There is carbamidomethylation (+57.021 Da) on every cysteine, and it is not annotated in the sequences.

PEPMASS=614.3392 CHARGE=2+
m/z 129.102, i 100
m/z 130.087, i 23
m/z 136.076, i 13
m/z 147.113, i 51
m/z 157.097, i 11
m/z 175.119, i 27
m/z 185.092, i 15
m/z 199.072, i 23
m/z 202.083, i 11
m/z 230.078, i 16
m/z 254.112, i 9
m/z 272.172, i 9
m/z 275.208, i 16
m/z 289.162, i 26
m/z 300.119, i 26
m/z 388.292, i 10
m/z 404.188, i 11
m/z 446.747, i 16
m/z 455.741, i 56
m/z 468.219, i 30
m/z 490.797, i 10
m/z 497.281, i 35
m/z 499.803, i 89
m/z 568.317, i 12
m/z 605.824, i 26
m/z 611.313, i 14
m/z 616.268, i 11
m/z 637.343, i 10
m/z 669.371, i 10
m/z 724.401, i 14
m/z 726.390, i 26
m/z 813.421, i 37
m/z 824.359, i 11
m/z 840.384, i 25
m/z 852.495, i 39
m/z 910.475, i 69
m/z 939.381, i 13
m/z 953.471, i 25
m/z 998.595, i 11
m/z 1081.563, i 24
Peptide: NDPDRLELKK
Assignment confidence: 90%
Mods: none
Calculated monoisotopic mass: 1226.6619 Da
Share of listed intensity explained: 46%
Backbone bonds with an ion: 4 of 9
Source protein: Large ribosomal subunit protein bL33 (rpmG, Q0RRU1)
Residues: 30-39
Organism: Frankia alni
Precursor neutral mass: 1226.664 Da
Residues whose order the peaks leave open: N1-D2, P3-E7
What each peak is:
y1-H2O	129.102
y8(2+)	499.803
y1	147.113
precursor-NH3(2+)	605.824
b8	953.471
b7	840.384
b9	1081.563
y1-NH3	130.087
b2	230.078
y2	275.208
int PDRLE	611.313
int PDRLEL	724.401
a2	202.083
y8	998.595
y3	388.292
y8-H2O(2+)	490.797
Likely interfering peptide: DTTPSGTAPQPR/2 at m/z 614.30, with y1 175.119, y2 272.172, y4 497.281, y5 568.317, y6 669.371, y7 726.390, y8 813.421, y9 910.475

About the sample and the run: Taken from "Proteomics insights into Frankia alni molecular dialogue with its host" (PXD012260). Organism(s): Frankia alni ACN14a. Sample conditions: strain: ACN14a. Proteolysis: trypsin. The mass spectrometer was Q Exactive.